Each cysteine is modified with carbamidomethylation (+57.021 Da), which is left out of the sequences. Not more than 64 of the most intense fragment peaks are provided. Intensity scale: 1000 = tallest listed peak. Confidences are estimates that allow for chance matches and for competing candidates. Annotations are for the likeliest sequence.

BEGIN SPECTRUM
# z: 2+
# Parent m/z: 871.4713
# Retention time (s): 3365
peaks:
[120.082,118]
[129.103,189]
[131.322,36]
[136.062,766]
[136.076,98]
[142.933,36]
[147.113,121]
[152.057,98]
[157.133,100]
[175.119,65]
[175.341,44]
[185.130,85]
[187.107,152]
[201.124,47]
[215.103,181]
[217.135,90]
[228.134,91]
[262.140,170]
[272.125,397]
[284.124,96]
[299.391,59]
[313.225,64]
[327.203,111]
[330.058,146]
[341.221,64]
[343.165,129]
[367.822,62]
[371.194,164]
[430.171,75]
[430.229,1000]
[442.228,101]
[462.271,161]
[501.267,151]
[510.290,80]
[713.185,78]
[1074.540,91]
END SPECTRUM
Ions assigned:
- y(1), 147.113
- y(2), 262.140
- y(4), 430.229
- y(5), 501.267
- y(11), 1074.540
- b(2), 215.103
- b(3), 272.125
- b(4), 371.194
- b(5), 442.228
- y(1)-H2O, 129.103
- a(2), 187.107
- internal AI-CO, 157.133
- internal AI, 185.130
- internal SL, 201.124
- internal GVA, 228.134
- internal PAD, 284.124
- internal VGVA, 327.203
- internal GVAI, 341.221
Assignment: DVGVAIIGQTSSLAPADK
Certainty: very high
Chemical formula: C75H128N20O27
Intensity explained: 60%
Backbone bonds with an ion: 9 of 17
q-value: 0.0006
Observed mass: 1740.928 Da
Order taken from the database: D1-V2, G8-L13, P15-A16

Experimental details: Sample details: organism: Bacillus sp. Protease used: trypsin.